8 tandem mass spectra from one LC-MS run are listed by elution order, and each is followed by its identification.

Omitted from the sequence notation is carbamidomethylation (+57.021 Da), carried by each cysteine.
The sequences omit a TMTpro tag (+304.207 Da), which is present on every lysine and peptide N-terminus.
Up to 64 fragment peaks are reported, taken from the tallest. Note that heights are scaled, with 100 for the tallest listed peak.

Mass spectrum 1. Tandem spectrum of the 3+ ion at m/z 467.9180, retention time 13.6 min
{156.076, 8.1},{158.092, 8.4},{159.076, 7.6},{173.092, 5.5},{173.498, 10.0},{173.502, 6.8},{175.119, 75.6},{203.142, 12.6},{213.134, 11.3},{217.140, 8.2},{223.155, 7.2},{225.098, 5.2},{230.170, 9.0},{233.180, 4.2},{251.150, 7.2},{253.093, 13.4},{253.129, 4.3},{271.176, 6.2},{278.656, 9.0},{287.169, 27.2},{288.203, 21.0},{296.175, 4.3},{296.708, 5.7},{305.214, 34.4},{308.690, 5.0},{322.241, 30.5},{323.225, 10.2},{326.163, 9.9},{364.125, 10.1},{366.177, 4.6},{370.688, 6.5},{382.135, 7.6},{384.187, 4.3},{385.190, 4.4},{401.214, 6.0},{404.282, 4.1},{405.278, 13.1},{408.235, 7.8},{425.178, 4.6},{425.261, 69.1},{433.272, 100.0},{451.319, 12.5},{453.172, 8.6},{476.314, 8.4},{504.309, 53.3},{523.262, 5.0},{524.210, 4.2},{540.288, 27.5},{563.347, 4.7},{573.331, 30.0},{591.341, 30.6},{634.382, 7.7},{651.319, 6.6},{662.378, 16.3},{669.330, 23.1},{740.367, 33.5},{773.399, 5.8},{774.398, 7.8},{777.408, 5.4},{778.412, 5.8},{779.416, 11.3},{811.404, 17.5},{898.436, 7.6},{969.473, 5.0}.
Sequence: QASAAEDHIR (very strong)
Labelled peaks: 158.09: y1-17 | 159.08: internal-AS | 175.12: y1 | 213.13: y3(2+) | 223.16: internal-HI-28 | 225.10: internal-DH-28 | 251.15: internal-HI | 253.09: internal-DH | 271.18: y2-17 | 288.20: y2 | 305.21: intact tag | 326.16: y5-18(2+) | 364.13: internal-EDH-18 | 366.18: internal-DHI | 370.69: y6(2+) | 382.14: internal-EDH | 405.28: a1 | 408.24: y3-17 | 425.26: y3 | 433.27: b1 | 453.17: internal-AEDH | 476.31: a2 | 504.31: b2 | 523.26: y4-17 | 540.29: y4 | 563.35: a3 | 573.33: b3-18 | 591.34: b3 | 634.38: a4 | 651.32: y5-18 | 662.38: b4 | 669.33: y5 | 740.37: y6 | 811.40: y7 | 898.44: y8 | 969.47: y9

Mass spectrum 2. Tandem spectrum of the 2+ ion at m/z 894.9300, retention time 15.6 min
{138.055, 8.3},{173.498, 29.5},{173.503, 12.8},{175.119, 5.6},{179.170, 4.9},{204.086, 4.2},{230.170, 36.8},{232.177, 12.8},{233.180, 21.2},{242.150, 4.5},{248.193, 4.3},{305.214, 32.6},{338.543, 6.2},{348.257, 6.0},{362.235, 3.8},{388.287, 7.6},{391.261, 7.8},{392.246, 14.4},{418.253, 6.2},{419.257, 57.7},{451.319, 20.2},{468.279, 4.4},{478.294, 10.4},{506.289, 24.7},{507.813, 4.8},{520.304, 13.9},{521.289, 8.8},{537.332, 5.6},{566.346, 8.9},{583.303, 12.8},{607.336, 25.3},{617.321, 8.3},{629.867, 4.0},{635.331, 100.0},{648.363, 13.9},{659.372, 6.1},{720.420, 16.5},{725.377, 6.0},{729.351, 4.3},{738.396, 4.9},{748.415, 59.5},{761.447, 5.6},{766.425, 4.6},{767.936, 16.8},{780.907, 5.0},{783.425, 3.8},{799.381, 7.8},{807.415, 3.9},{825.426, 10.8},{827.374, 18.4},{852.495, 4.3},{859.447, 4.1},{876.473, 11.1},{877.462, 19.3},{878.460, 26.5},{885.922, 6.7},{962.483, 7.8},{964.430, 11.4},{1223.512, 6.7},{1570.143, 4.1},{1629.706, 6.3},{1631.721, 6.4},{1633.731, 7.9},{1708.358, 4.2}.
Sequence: YDEDHSGDDK (strong)
Labelled peaks: 305.21: intact tag | 451.32: y1 | 468.28: b1 | 566.35: y2 | 583.30: b2 | 738.40: y4 | 799.38: a4 | 807.42: y5-18 | 825.43: y5 | 827.37: b4 | 885.92: parent-18(2+) | 962.48: y6 | 964.43: b5 | 1223.51: b8

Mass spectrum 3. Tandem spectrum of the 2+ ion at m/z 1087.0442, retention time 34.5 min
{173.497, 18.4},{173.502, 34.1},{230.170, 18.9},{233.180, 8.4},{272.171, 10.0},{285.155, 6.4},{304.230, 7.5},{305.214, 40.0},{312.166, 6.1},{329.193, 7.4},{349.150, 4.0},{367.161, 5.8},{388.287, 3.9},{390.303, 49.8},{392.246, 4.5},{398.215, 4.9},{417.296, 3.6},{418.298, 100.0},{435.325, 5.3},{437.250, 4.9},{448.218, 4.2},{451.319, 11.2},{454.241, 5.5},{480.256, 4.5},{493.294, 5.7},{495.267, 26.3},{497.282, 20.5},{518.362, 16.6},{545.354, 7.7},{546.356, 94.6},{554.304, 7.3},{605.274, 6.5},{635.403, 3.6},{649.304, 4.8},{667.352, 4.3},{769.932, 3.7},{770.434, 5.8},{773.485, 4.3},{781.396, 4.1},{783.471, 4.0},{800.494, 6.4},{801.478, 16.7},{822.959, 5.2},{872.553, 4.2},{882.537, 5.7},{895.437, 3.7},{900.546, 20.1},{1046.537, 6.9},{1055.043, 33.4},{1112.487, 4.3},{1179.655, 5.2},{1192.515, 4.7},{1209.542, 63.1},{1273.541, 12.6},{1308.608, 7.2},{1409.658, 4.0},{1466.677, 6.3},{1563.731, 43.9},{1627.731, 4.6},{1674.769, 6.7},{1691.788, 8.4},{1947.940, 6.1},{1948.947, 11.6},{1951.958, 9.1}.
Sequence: IQPGTVPGCNNSM[+15.9949]PAGPR (strong)
Labelled peaks: 272.17: y2 | 305.21: intact tag | 312.17: y3-17 | 329.19: y3 | 390.30: a1 | 418.30: b1 | 480.26: y5-17 | 497.28: y5 | 518.36: a2 | 546.36: b2 | 667.35: y7-64 | 773.49: a5 | 781.40: y8-64 | 783.47: b5-18 | 801.48: b5 | 872.55: a6 | 882.54: b6-18 | 895.44: y9-64 | 900.55: b6 | 1055.04: parent-64(2+) | 1112.49: y11-64 | 1209.54: y12-64 | 1273.54: y12 | 1308.61: y13-64 | 1409.66: y14-64 | 1466.68: y15-64 | 1563.73: y16-64 | 1627.73: y16 | 1691.79: y17-64

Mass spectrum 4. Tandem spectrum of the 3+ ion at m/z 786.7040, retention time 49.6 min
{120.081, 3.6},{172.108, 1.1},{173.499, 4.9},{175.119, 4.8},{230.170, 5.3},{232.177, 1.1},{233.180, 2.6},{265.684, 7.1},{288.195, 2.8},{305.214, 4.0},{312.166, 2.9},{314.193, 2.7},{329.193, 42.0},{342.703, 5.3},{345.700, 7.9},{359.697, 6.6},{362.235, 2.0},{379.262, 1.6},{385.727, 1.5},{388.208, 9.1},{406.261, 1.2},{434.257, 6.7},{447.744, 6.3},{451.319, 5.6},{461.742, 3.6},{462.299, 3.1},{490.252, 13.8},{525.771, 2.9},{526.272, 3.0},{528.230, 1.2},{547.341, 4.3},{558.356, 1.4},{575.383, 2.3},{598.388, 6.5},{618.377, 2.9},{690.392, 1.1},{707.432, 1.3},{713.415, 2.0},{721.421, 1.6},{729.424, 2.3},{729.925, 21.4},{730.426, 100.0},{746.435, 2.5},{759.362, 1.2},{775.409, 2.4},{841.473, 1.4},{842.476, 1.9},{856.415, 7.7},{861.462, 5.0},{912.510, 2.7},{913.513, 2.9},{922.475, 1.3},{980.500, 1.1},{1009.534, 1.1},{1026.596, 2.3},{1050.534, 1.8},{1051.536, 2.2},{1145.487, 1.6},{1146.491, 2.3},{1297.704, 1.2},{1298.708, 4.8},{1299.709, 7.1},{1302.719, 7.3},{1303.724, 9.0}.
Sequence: GM[+15.9949]LCGFGAVCEPSVEDPGR (strong)
Labelled peaks: 120.08: F immonium | 175.12: y1 | 305.21: intact tag | 312.17: y3-17 | 329.19: y3 | 362.24: b1 | 558.36: b3-64 | 759.36: y7 | 775.41: b5-64 | 856.42: y8 | 922.48: b6-64 | 1050.53: b8-64 | 1051.54: b8-64+i | 1145.49: y10

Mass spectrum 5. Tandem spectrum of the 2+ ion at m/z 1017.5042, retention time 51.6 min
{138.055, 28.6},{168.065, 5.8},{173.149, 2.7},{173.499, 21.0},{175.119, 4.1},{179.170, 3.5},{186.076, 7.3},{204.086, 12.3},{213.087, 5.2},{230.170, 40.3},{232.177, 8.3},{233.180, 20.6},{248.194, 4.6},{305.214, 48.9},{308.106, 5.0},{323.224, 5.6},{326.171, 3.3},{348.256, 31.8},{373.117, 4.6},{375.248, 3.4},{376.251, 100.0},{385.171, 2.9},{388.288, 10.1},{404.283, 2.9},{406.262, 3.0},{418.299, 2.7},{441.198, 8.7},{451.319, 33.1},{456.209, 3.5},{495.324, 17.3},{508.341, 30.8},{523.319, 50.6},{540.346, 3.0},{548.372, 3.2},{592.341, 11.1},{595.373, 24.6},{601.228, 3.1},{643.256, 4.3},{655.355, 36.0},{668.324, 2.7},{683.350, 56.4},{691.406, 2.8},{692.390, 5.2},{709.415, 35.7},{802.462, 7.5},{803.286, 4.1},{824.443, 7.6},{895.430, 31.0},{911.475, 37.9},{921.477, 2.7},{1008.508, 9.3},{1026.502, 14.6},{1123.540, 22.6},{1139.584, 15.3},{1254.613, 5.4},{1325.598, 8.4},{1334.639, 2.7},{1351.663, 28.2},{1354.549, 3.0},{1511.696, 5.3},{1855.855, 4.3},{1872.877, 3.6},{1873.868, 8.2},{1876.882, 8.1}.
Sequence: AFCPDLDSDNSGK (very strong)
Labelled peaks: 213.09: internal-PD | 305.21: intact tag | 308.11: internal-FC | 326.17: internal-PDL | 348.26: a1 | 373.12: internal-CPD | 376.25: b1 | 441.20: internal-PDLD | 451.32: y1 | 495.32: a2 | 508.34: y2 | 523.32: b2 | 595.37: y3 | 643.26: internal-PDLDSD | 655.36: a3 | 683.35: b3 | 691.41: y4-18 | 692.39: y4-17 | 709.42: y4 | 824.44: y5 | 895.43: b5 | 911.48: y6 | 1008.51: b6 | 1026.50: y7 | 1123.54: b7 | 1139.58: y8 | 1254.61: y9 | 1325.60: b9 | 1334.64: y10-17 | 1351.66: y10 | 1511.70: y11

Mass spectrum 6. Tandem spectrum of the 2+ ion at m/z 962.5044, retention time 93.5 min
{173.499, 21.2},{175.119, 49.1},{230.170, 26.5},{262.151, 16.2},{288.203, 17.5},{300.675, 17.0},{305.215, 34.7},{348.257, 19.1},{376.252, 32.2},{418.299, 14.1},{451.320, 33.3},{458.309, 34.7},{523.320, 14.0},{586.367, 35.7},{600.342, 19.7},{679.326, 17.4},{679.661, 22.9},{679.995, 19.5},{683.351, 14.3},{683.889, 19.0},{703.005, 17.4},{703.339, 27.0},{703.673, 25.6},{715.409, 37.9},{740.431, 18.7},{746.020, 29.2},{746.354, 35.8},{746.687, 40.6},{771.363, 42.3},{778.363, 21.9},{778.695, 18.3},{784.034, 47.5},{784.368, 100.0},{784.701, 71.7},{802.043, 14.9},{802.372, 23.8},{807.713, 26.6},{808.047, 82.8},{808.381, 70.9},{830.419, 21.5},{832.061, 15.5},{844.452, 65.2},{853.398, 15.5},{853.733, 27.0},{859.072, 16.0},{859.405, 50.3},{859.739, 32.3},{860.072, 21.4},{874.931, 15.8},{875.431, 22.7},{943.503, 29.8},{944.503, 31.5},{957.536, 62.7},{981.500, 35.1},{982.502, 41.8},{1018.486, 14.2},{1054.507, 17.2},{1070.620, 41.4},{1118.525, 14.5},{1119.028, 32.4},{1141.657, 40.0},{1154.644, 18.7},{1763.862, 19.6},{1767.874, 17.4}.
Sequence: AFCFLPLPPGEESR (strong)
Labelled peaks: 175.12: y1 | 262.15: y2 | 305.22: intact tag | 348.26: a1 | 376.25: b1 | 523.32: b2 | 683.35: b3 | 771.36: y7 | 830.42: b4 | 943.50: b5 | 944.50: b5+i | 981.50: y9 | 982.50: y9+i

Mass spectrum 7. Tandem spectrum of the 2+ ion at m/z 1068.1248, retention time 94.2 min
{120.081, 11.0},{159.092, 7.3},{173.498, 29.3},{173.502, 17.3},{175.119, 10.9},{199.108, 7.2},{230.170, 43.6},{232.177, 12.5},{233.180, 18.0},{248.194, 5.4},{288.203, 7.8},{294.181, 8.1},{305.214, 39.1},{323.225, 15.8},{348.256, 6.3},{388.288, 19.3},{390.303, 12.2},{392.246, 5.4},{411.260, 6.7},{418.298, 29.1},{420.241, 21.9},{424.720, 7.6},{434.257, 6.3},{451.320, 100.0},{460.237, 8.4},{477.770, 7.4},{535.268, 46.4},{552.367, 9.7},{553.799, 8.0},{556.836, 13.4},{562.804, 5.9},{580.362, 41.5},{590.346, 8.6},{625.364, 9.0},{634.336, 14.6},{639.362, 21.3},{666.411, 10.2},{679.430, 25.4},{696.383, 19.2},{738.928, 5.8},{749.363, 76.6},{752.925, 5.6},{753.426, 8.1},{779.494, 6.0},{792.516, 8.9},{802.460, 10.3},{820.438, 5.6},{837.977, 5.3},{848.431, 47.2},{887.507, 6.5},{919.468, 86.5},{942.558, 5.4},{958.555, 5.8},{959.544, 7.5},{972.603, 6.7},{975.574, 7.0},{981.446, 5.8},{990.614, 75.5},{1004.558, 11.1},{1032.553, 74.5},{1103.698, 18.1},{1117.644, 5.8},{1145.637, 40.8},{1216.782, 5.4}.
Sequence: DDVDVALLPTIVEK (very strong)
Labelled peaks: 199.11: internal-PT | 305.21: intact tag | 392.25: a1 | 411.26: internal-PTIV | 420.24: b1 | 451.32: y1 | 535.27: b2 | 580.36: y2 | 634.34: b3 | 679.43: y3 | 749.36: b4 | 792.52: y4 | 820.44: a5 | 848.43: b5 | 919.47: b6 | 972.60: y6-18 | 990.61: y6 | 1004.56: a7 | 1032.55: b7 | 1103.70: y7 | 1117.64: a8 | 1145.64: b8 | 1216.78: y8

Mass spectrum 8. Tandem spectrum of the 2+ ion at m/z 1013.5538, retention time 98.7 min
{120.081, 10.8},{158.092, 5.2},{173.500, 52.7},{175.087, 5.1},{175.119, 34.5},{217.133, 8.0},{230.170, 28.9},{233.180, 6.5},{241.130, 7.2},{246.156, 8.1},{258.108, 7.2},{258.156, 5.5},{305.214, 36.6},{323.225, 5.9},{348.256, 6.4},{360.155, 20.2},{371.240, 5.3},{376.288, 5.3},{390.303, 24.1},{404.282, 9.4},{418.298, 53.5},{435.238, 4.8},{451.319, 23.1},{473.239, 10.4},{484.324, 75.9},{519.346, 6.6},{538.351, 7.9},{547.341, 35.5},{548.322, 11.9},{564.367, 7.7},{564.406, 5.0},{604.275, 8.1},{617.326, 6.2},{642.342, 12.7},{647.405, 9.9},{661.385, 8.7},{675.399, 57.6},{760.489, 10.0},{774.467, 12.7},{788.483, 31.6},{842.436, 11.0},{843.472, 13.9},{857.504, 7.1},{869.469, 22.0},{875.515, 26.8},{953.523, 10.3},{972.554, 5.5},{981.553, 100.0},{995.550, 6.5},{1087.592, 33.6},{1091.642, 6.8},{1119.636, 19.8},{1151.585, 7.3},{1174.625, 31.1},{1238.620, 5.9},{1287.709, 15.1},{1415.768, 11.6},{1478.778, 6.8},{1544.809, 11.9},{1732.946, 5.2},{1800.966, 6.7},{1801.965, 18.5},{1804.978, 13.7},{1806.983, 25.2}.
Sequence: LEQISPFPFDLIM[+15.9949]R (very strong)
Labelled peaks: 120.08: F immonium | 158.09: y1-17 | 175.12: y1 | 258.16: y2-64 | 305.21: intact tag | 360.16: internal-PFD | 371.24: y3-64 | 390.30: a1 | 418.30: b1 | 435.24: y3 | 473.24: internal-PFDL | 484.32: y4-64 | 519.35: a2 | 547.34: b2 | 548.32: y4 | 604.28: internal-PFPFD | 647.41: a3 | 675.40: b3 | 760.49: a4 | 788.48: b4 | 843.47: y7-64 | 857.50: b5-18 | 875.52: b5 | 981.55: parent-64(2+) | 1087.59: y9-64 | 1091.64: a7 | 1119.64: b7 | 1151.59: y9 | 1174.63: y10-64 | 1238.62: y10 | 1287.71: y11-64 | 1415.77: y12-64 | 1478.78: b10 | 1544.81: y13-64

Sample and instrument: Sampled organism(s): Rattus norvegicus. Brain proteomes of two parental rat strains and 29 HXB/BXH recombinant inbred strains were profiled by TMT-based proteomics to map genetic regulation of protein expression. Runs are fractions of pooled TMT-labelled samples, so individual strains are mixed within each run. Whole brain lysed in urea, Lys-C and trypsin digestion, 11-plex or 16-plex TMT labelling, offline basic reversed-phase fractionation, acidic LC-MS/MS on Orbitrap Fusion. Conditions of this sample: material: whole brain. Proteolysis: trypsin. The instrument was Orbitrap Fusion, and the fragmentation method was HCD.